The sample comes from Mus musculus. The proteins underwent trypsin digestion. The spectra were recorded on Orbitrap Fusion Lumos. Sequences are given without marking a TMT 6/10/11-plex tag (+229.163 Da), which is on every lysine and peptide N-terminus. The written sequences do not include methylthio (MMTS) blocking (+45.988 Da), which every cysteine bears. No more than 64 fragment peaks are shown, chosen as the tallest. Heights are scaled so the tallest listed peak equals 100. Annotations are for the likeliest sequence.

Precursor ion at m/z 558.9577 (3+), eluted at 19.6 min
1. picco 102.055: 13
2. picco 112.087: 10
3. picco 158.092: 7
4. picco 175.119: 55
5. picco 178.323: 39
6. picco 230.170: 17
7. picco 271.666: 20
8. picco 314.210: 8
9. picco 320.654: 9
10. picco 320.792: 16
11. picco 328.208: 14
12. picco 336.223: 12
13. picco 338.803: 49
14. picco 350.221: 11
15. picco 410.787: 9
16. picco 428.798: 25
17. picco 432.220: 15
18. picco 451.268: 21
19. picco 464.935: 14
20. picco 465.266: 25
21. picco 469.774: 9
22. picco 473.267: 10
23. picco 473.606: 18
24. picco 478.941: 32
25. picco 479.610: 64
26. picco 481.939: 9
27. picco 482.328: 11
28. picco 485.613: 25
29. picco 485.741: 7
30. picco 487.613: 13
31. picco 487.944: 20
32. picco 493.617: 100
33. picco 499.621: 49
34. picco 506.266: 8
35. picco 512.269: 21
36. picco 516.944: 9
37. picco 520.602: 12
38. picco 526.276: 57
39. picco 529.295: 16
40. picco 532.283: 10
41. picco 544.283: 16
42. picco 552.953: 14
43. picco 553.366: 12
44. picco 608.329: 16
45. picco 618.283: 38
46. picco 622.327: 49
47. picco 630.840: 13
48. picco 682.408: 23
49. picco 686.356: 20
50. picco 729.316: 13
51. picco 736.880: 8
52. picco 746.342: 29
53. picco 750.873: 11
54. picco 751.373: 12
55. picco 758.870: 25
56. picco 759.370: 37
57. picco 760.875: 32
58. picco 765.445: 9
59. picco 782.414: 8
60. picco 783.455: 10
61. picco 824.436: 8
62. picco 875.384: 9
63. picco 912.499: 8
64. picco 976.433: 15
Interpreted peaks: 102.055: E immonium; 112.087: R-NH3 immonium; 158.092: y1-NH3; 175.119: y1; 230.170: whole tag; 350.221: b4 2+; 432.220: y3; 465.266: b6 2+; 482.328: b2-NH3; 529.295: b7 2+; 552.953: precursor-H2O 3+; 553.366: b3-NH3; 618.283: y5; 622.327: b9 2+; 682.408: b4-NH3; 686.356: b10 2+; 729.316: y6-NH3; 746.342: y6; 750.873: b11 2+; 751.373: b11 2+ iso1; 783.455: b5-NH3; 875.384: y7; 912.499: b6-NH3; 976.433: y8
First choice: LRAETEQGEQQ[+0.9840]R (fairly high, 95%)
Modified residues: deamidation on Q11
Elemental formula: C65[13C]4H116N21[15N]O26
Theoretical neutral mass: 1673.8536 Da
Error: -1.4 ppm
Matched intensity: 33%
Backbone bonds with an ion: 7 of 11
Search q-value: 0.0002
From protein: Plectin (Plec, Q9QXS1)
Residues: 1863-1874